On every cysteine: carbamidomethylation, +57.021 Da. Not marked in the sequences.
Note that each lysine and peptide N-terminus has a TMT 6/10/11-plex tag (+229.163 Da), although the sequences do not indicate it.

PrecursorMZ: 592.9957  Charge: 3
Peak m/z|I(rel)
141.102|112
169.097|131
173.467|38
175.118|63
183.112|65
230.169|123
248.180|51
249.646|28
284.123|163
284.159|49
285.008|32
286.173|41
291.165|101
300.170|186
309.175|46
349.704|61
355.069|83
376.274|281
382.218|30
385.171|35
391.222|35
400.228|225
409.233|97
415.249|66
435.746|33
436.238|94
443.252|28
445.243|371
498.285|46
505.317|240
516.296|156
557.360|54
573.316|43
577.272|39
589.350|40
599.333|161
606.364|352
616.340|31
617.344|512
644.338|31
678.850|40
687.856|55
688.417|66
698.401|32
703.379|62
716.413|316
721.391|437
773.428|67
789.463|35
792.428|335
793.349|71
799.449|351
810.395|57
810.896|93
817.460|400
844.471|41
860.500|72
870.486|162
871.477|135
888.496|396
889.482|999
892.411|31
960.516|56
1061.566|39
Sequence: GQTTVTAPADTEK
Estimated probability: 99%
Lower-ranked matches: n/a
Modifications: only the fixed ones; Theoretical neutral mass: 1775.9671 Da; Precursor mass error: -1.0 ppm; Cleavages seen: 11 of 12; Protein: ATPase-like protein (CTHT_0069260, G0SHA0); Protein positions: 576-588; Order taken from the database: G1-Q2
Ions assigned: 376.27 is y1+; 505.32 is y2+; 606.36 is y3+; 721.39 is y4+; 792.43 is y5+; 889.48 is y6+; 445.24 is y6++; 960.52 is y7+; 1061.57 is y8+; 415.25 is b2+; 516.30 is b3+; 617.34 is b4+; 716.41 is b5+; 817.46 is b6+; 888.50 is b7+; 703.38 is y4-H2O+; 436.24 is y6-H2O++; 498.29 is b3-H2O+; 599.33 is b4-H2O+; 698.40 is b5-H2O+; 799.45 is b6-H2O+; 870.49 is b7-H2O+; 871.48 is b7-NH3+; 589.35 is a4+; 688.42 is a5+; 789.46 is a6+; 860.50 is a7+; 141.10 is internal AP-CO; 169.10 is internal AP; 284.12 is internal PAD; 385.17 is internal PADT; 230.17 is whole tag

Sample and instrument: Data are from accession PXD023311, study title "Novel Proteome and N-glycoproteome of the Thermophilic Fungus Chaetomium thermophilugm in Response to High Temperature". The sample originates from Thermochaetoides thermophila. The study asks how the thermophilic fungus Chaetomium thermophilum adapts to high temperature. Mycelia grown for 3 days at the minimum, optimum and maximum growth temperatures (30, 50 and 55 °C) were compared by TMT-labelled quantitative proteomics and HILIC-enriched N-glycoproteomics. Digestion of the proteins employed trypsin. The mass spectrometer used was Q Exactive Plus, with HCD as the fragmentation method.